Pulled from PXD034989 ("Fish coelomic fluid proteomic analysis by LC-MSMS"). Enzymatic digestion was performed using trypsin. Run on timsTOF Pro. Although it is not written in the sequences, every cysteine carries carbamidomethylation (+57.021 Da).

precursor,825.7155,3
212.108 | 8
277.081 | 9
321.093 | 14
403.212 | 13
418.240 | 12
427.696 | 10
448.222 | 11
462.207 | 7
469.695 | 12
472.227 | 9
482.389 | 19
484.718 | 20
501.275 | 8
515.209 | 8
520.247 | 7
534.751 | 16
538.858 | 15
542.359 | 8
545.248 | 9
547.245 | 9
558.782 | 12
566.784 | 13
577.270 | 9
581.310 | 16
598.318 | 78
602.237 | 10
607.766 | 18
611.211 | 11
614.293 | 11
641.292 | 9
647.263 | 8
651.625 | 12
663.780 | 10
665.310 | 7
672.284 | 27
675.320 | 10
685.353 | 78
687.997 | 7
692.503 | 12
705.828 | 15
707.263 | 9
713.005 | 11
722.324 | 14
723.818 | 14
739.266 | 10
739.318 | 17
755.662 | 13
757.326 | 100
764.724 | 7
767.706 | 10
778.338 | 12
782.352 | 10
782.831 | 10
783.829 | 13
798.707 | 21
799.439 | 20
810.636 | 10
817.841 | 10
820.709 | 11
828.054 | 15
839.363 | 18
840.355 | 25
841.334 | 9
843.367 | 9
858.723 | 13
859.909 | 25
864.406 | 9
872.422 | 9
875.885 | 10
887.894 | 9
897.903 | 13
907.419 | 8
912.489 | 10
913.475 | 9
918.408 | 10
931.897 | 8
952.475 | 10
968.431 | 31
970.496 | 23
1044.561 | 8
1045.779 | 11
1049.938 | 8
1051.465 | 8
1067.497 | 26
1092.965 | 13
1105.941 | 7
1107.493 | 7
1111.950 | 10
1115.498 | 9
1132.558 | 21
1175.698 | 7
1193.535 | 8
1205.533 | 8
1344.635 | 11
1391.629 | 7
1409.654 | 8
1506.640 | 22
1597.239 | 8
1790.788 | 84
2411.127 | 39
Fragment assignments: 501.275 = y4, 598.318 = y5 +P, 685.353 = y6 +S, 912.489 = y8 +NI, 1132.558 = y10 +YG, 566.784 = y10^2, 859.909 = y15^2, 545.248 = b4, 757.326 = b6 +PD, 427.696 = b7^2 +P, 968.431 = b8 +N, 484.718 = b8^2, 1067.497 = b9 +V, 607.766 = b10^2 +M[+15.9949], 672.284 = b11^2 +E, 1506.640 = b12 +Y, 839.363 = b14^2 +GN, 1790.788 = b15 +I, 448.222 = y8-NH3^2, 952.475 = y9-NH3, 1391.629 = y12-NH3, 739.318 = b6-H2O, 663.780 = b11-NH3^2
Proposed peptides:
1) RVECPDPNVM[+15.9949]EYGNISPPQEK	confident
Modified residues: oxidation on M10 | Theoretical neutral mass: 2474.1206 Da | Precursor error: +1.6 ppm | Matched intensity: 43% | Protein: C3/C5 convertase (LOC116064868, A0A8C9YEC5) | Residues: 89-109 | Observed mass: 2474.125 Da | Residues whose order the peaks leave open: R1-C4, P5-D6, P18-K21